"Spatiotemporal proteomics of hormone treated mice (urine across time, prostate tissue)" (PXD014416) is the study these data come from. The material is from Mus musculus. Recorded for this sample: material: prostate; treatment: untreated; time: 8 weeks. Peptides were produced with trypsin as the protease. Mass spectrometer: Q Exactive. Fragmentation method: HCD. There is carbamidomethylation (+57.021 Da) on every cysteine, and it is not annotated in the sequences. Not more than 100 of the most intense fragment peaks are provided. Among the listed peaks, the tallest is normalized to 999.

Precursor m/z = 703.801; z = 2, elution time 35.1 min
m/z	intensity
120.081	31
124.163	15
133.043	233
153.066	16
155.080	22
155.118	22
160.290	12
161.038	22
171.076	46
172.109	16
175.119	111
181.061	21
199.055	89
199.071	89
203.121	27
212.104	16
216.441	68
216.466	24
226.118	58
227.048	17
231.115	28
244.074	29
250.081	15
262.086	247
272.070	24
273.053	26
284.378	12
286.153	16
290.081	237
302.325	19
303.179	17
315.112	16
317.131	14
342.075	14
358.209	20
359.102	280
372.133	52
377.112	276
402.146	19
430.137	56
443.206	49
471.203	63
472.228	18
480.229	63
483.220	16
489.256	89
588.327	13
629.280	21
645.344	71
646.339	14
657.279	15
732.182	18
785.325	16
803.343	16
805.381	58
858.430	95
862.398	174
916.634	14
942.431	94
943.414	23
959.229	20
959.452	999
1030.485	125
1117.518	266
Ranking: {"CESAPGCGVWQR": "almost certain"}
PTMs: only the fixed ones; Molecular formula: C57H87N19O19S2; Monoisotopic mass: 1405.5867 Da; Explained intensity: 78%; Bond coverage: 10 of 11; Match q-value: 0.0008; Protein: Calnexin (Canx, P35564)
Peak assignments:
175.119 y1
303.179 y2
489.256 y3
588.327 y4
645.344 y5
805.381 y6
862.398 y7
959.452 y8
480.229 y8^2
1030.485 y9
1117.518 y10
290.081 b2
377.112 b3
286.153 y2-NH3
472.228 y3-NH3
942.431 y8-NH3
272.070 b2-H2O
359.102 b3-H2O
430.137 b4-H2O
133.043 a1
262.086 a2
155.080 PG internal
226.118 APG internal
315.112 PGC internal
372.133 PGCG internal
471.203 PGCGV internal
657.279 PGCGVW internal